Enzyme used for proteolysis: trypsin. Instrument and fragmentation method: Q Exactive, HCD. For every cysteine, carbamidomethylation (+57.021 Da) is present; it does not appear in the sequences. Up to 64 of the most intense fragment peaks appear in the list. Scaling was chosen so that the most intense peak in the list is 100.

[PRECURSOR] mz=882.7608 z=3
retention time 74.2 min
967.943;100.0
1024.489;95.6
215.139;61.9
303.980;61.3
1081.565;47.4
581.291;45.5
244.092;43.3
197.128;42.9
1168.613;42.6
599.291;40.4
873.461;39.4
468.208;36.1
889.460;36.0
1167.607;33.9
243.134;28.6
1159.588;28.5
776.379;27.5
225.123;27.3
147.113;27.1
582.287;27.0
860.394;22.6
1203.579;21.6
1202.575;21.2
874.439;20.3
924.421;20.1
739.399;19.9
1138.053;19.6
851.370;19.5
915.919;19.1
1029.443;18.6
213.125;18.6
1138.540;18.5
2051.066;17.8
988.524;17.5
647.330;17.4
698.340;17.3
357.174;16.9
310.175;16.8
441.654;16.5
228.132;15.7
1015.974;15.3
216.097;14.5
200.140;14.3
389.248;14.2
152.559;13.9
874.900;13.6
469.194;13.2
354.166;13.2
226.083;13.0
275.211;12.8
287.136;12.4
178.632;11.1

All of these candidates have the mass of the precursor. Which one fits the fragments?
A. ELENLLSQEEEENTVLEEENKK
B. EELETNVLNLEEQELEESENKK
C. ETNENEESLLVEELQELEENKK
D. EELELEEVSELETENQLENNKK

Candidate A.

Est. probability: 99%
Assignments: 147.11 y1+, 200.14 internal NL-CO, 215.14 a2+, 216.10 internal SQ, 225.12 b2-H2O+, 226.08 internal EN-H2O, 228.13 internal NL, 243.13 b2+, 244.09 internal EN, 275.21 y2+, 354.17 b3-H2O+, 357.17 internal LEN, 389.25 y3+, 468.21 b4-H2O+, 469.19 b4-NH3+, 581.29 b5-H2O+, 582.29 b5-NH3+, 647.33 y5+, 776.38 y6+, 860.39 y14++, 889.46 y7+, 915.92 y15-NH3++, 924.42 y15++, 967.94 y16++, 988.52 y8+, 1015.97 y17-NH3++, 1024.49 y17++, 1138.05 y19++, 1202.58 y20++